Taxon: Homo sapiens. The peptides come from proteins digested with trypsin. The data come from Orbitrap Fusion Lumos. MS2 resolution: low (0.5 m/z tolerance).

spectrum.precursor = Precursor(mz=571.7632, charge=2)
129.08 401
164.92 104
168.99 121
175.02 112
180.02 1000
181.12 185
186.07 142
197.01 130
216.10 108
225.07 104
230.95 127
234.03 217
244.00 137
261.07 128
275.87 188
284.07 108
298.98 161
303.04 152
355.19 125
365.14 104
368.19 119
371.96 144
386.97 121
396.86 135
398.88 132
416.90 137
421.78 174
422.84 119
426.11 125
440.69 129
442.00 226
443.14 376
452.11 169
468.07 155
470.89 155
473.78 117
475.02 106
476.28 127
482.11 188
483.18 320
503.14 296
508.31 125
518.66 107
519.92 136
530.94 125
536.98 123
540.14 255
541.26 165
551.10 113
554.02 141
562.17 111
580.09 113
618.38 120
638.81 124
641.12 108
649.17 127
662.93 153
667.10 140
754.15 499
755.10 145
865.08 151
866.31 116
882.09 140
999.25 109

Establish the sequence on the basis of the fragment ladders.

The precursor is at m/z 571.7632, its charge is 2+, and its neutral mass is 1141.512 Da.

Start at 19.018 (water plus a proton) and follow the y series from the C-terminus:
y2 234.03: +215.01 = a gap that could be K/Q + S, or N + T
y3 365.14: +131.11 = M
y4 452.11: +86.97 = S
y5 580.09: +127.98 = K/Q
y6 667.10: +87.01 = S
y7 754.15: +87.05 = S
From the last y ion to the intact peptide (MH+): 388.37 = a gap, left open

Take a proton (1.007) as the start and read the b series from the N-terminus:
b2 261.07: +260.06 = a gap that could be E + M, or F + L/I, or L/I + M(+15.99), or P + Y
b4 476.28: +215.21 = a gap that could be K/Q + S, or N + T

The complement of y 754.15 lies 128.31 from b 261.07: K/Q

Result: [260.06 Da](K/Q)SS(K/Q)SM[215.01 Da], incomplete where a mass is shown.

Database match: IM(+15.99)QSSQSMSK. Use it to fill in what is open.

IM(+15.99) accounts for the 260.06 gap (calc. 260.119).
SK accounts for the 215.01 gap (calc. 215.127).
Total: 1141.511 Da calculated, 1141.512 Da from the precursor.

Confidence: confident
Assignments:
- y2, 234.03
- y3, 365.14
- y4, 452.11
- y5, 580.09
- y6, 667.10
- y7, 754.15
- b2, 261.07
- b4, 476.28
- y1-H2O, 129.08
- b3-NH3, 371.96
- y7+i, 755.10